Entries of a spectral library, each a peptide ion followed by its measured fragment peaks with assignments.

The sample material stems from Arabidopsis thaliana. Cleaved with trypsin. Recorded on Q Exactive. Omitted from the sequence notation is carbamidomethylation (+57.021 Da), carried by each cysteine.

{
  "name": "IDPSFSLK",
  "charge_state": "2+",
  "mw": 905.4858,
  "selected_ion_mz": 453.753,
  "ions": [[120.08, 57.8, "immonium F"], [127.09, 5.9], [129.10, 59.7, "y(1)-H2O+"], [130.09, 32.8, "y(1)-NH3+"], [136.08, 30.5], [143.12, 5.2], [147.11, 53.9, "y(1)+"], [155.08, 13.7], [155.12, 5.5], [157.13, 6.4], [159.09, 6.1], [166.09, 28.6], [173.13, 46.9], [175.09, 12.1], [175.12, 23.5], [183.11, 39.7], [185.09, 6.7], [185.17, 24.1], [186.09, 5.2], [187.11, 5.2], [199.18, 5.2], [200.14, 29.4], [201.12, 67.3, "a(2)+"], [207.11, 13.5], [212.10, 7.0], [213.09, 5.9], [215.14, 10.5], [217.10, 5.1], [228.14, 10.4], [229.12, 39.7, "b(2)+"], [235.11, 17.7], [240.14, 12.8], [243.13, 5.1], [244.17, 11.7], [251.15, 14.8], [253.12, 47.3], [258.14, 12.1], [260.20, 12.9, "y(2)+"], [288.16, 5.4], [310.18, 6.0], [314.15, 5.4], [324.15, 4.9], [328.19, 6.0], [329.19, 27.5], [339.70, 32.1, "y(6)++"], [347.23, 15.6, "y(3)+"], [381.21, 11.5], [390.18, 4.9], [401.18, 12.4], [419.19, 16.3, "internal PSFS"], [466.25, 22.4], [493.28, 12.3], [494.30, 16.6, "y(4)+"], [504.29, 12.2], [514.27, 5.6], [530.29, 5.4], [567.32, 5.2], [572.28, 5.4], [579.34, 14.5], [581.33, 40.6, "y(5)+"], [658.35, 13.6], [678.39, 100.0, "y(6)+"], [793.43, 25.7], [819.41, 6.9]]
}
Confidence in the match: secure